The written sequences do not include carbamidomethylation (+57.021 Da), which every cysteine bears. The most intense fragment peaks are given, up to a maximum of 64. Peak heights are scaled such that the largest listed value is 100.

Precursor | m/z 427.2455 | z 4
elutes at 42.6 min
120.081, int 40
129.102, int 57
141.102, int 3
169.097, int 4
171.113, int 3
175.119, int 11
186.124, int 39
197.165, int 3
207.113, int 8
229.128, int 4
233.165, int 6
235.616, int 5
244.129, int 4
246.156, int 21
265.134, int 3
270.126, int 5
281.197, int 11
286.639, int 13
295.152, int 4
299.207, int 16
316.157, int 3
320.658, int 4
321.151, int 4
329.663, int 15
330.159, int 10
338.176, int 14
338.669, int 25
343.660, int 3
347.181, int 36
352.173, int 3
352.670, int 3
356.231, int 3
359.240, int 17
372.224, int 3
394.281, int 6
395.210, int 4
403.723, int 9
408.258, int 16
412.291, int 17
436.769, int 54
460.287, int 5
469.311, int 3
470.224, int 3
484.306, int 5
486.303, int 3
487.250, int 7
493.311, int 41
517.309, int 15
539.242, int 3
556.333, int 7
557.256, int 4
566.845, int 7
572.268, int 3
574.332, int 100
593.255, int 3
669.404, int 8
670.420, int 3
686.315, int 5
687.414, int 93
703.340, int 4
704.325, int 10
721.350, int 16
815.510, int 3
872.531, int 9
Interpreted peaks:
- 175.119: y1 +R
- 246.156: y2 +A
- 359.240: y3 +L
- 460.287: y4 +T
- 517.309: y5 +G
- 574.332: y6 +G
- 687.414: y7 +L
- 815.510: y8 +K
- 408.258: y8 2+
- 872.531: y9 +G
- 436.769: y9 2+
- 493.311: y10 2+ +L
- 566.845: y11 2+ +F
- 129.102: b2 2+ +KK
- 372.224: b3 +D
- 487.250: b4 +D
- 244.129: b4 2+
- 721.350: b6 +SF
- 229.128: y2-NH3
- 669.404: y7-H2O
- 484.306: y10-H2O 2+
- 470.224: b4-NH3
- 235.616: b4-NH3 2+
- 557.256: b5-NH3
- 703.340: b6-H2O
- 704.325: b6-NH3
- 352.173: b6-H2O 2+
- 171.113: int LG
- 186.124: int GK
- 299.207: int LGK
- 356.231: int GKLG
- 412.291: int LGKL
- 120.081: immonium F
Best candidate: KKDDSFLGKLGGTLAR
Match confidence: 0.99
Calculated mass: 1704.9523 Da; Explained intensity: 74%; Bonds covered: 14 of 15; Source protein: Alpha-parvin (PARVA, Q9NVD7); Species: Homo sapiens; Observed mass: 1704.953 Da; Residues the ladder does not order: none

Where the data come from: Sample source (organism): Homo sapiens. The peptides come from proteins digested with trypsin. Fragmentation = HCD.